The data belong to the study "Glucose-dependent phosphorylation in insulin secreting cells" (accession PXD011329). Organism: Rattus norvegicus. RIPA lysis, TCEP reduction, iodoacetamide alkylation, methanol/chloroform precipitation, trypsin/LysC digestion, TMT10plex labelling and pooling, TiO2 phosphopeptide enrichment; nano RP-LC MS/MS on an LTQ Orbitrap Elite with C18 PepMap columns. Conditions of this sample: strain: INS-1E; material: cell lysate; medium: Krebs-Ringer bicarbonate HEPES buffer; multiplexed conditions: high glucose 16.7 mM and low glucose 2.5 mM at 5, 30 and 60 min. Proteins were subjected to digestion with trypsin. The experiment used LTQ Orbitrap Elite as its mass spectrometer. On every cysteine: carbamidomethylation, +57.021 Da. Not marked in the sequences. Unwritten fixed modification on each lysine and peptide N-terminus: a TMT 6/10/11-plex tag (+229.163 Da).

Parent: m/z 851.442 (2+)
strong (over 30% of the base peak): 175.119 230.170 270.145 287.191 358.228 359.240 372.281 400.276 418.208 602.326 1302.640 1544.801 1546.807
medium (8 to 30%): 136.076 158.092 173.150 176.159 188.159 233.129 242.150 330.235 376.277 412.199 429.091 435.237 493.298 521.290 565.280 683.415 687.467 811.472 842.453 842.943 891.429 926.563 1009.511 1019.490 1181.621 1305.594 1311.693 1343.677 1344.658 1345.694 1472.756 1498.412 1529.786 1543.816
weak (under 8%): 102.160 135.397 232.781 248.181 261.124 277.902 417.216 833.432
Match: GLPWQSSDQDIAR
Assignment confidence: almost certain
Molecular formula: C71[13C]4H117N20[15N]O24
Monoisotopic mass: 1700.8685 Da
Matched intensity: 41%
Cleavages seen: 7 of 12
Taxon: Rattus norvegicus
Assigned peaks:
- y_1-NH3+, 158.09
- y_1+, 175.12
- tag ion, 230.17
- b_1+, 287.19
- y_3+, 359.24
- a_2+, 372.28
- b_2+, 400.28
- internal PWQ, 412.20
- y_5+, 602.33
- b_4+, 683.42
- b_5+, 811.47
- y_8+, 891.43
- y_9+, 1019.49